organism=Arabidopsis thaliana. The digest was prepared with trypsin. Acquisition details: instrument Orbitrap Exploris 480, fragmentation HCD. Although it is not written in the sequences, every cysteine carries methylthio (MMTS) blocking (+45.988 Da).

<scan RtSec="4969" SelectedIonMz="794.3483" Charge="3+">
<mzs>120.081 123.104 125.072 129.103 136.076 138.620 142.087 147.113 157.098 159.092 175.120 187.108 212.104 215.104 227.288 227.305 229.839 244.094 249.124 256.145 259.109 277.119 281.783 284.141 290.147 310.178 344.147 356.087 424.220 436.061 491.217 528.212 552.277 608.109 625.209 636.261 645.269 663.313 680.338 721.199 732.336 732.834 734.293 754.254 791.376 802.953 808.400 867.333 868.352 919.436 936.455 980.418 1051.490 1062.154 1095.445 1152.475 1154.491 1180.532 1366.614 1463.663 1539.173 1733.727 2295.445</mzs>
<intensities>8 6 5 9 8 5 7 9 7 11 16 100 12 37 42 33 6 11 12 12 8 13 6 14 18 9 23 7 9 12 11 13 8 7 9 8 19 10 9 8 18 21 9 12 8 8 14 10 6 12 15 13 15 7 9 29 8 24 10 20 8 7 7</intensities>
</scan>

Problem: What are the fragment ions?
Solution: 147.113: y1; 310.178: y2; 424.220: y3; 552.277: y4; 680.338: y5; 808.400: y6; 936.455: y7; 1051.490: y8; 1180.532: y9; 1366.614: y10; 1463.663: y11; 732.336: y11^2; 215.104: b2; 344.147: b3; 491.217: b4; 734.293: b6; 129.103: y1-H2O; 663.313: y5-NH3; 791.376: y6-NH3; 919.436: y7-NH3; 187.108: a2; 212.104: internal-NP; 244.094: internal-EN; 249.124: internal-EF-CO; 256.145: internal-PW-CO; 259.109: internal-EF-H2O; 277.119: internal-EF; 284.141: internal-PW; 528.212: internal-PWED; 120.081: immonium F; 136.076: immonium Y; 159.092: immonium W; 732.834: y11^2 13C

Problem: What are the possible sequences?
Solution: DVEFENPSPWEDQQQQNYK [almost certain, 99%]

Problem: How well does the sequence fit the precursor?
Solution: By calculation the m/z is 794.3487, which means an error of -0.6 ppm.

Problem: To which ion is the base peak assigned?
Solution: Peak m/z 187.108 -> a2: the first 2 residues (DV), charge 1+, minus CO.